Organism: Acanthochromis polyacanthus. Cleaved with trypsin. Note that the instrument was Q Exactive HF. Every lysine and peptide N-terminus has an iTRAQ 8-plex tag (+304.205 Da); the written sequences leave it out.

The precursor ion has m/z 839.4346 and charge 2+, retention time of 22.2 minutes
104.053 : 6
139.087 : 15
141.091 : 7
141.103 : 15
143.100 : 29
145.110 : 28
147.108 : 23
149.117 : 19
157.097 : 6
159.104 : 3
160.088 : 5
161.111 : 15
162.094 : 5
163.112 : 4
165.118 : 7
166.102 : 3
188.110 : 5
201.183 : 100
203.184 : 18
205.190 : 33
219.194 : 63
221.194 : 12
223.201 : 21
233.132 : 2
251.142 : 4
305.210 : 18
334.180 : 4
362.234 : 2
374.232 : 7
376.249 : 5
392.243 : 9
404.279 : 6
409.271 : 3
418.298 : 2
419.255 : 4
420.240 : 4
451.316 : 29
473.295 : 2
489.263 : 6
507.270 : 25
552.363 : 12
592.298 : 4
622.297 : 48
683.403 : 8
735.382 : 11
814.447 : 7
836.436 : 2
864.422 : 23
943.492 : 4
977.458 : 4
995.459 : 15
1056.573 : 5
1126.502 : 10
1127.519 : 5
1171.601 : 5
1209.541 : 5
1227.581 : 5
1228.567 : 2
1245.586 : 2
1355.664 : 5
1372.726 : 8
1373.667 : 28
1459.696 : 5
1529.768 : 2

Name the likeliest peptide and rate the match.
- SDDIEMMTK 99%

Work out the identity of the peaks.
M immonium at 104.053; intact tag at 305.210; b(1) at 392.243; y(1) at 451.316; b(2)-H2O at 489.263; b(2) at 507.270; y(2) at 552.363; b(3) at 622.297; y(3) at 683.403; b(4) at 735.382; y(4) at 814.447; b(5) at 864.422; y(5) at 943.492; b(6)-H2O at 977.458; b(6) at 995.459; y(6) at 1056.573; b(7) at 1126.502; y(7) at 1171.601; b(8)-H2O at 1209.541

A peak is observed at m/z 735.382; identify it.
m/z 735.382 is b(4): the first 4 residues (SDDI), charge 1+.

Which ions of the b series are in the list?
b1, b2, b3, b4, b5, b6 and b7.